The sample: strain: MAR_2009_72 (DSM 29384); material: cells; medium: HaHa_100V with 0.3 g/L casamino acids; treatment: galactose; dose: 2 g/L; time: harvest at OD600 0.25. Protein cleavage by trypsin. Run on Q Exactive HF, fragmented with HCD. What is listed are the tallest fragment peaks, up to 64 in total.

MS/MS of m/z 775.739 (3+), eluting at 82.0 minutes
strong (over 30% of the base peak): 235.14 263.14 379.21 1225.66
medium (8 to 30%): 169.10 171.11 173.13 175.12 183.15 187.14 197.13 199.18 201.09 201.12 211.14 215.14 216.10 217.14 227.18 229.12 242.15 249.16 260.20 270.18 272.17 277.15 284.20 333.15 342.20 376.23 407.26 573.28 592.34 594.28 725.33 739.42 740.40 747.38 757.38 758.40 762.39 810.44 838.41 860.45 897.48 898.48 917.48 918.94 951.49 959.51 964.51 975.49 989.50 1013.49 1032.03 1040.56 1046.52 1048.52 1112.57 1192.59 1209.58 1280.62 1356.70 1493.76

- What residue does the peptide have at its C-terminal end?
  Lysine (K)

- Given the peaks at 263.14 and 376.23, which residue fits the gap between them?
  The observed gap, 113.09, agrees with the residue mass of leucine or isoleucine (L/I), 113.08.

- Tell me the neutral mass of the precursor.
  Subtract 1.00728 from the m/z and multiply the result by 3: 2324.195 Da.

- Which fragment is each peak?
  260.20 [y2 +LK], 407.26 [y3 +F], 592.34 [y5 +NA], 739.42 [y6 +F], 810.44 [y7 +A], 897.48 [y8 +S], 1112.57 [y10 +SQ], 1225.66 [y11 +L], 1356.70 [y12 +M], 1493.76 [y13 +H], 747.38 [y13 2+], 918.94 [y16 2+ +DEV], 975.49 [y17 2+ +I], 1032.03 [y18 2+ +I], 263.14 [b2 +VY], 376.23 [b3 +I], 951.49 [b8-H2O], 235.14 [a2], 173.13 [LS-CO internal], 199.18 [II-CO internal], 201.12 [LS internal], 216.10 [SQ internal], 227.18 [II internal], 229.12 [ID internal], 249.16 [YI-CO internal], 277.15 [YI internal], 333.15 [AFN internal], 342.20 [IID internal]

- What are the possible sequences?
  1. VYIIDEVHMLSQSAFNAFLK	0.99

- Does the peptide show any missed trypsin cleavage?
  Zero.

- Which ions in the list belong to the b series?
  b2 and b3.

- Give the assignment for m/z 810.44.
  The identity of the m/z 810.44 peak is y7: the last 7 residues (AFNAFLK), charge 1+.

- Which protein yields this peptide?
  DNA polymerase III subunit gamma/tau (dnaX, A0ABY0U4B1, Maribacter dokdonensis), residues 111 to 130; it is shared, with other genes numbering 1.